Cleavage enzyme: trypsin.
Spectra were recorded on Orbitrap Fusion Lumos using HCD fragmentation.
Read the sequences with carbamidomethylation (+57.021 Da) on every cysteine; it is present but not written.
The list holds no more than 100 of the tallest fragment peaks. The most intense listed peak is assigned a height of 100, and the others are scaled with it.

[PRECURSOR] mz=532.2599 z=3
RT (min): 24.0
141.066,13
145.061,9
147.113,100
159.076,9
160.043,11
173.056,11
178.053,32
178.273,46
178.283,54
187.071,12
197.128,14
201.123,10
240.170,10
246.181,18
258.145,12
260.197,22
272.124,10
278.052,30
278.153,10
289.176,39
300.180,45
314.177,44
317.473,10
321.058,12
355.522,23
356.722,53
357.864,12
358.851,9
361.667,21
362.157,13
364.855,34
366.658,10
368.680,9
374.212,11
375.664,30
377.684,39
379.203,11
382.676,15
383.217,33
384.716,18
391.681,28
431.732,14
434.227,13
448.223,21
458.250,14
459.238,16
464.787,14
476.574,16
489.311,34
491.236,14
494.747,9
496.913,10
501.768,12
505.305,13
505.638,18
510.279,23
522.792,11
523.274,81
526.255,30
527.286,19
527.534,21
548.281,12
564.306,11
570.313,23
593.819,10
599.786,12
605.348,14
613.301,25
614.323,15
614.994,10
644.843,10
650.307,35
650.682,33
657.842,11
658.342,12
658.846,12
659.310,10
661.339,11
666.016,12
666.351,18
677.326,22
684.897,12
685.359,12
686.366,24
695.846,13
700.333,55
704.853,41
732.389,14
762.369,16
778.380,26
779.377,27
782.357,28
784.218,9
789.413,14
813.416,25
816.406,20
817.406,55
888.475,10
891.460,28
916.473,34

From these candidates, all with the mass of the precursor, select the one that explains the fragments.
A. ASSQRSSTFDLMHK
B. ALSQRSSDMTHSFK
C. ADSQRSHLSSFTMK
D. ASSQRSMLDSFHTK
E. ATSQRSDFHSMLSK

C = ADSQRSHLSSFTMK. How many b and y ions match? 3 for A, 2 for B, 14 for C, 3 for D and 3 for E.

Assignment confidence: 99%
Matched peaks: {"147.113": "y1", "278.153": "y2", "379.203": "y3", "613.301": "y5", "700.333": "y6", "813.416": "y7", "661.339": "y11++", "704.853": "y12++", "762.369": "y13++", "187.071": "b2", "782.357": "b7", "391.681": "b7++", "448.223": "b8++", "659.310": "b12++", "695.846": "y12-H2O++", "382.676": "b7-H2O++", "599.786": "b11-H2O++", "650.307": "b12-H2O++", "159.076": "a2", "526.255": "precursor-H2O+++"}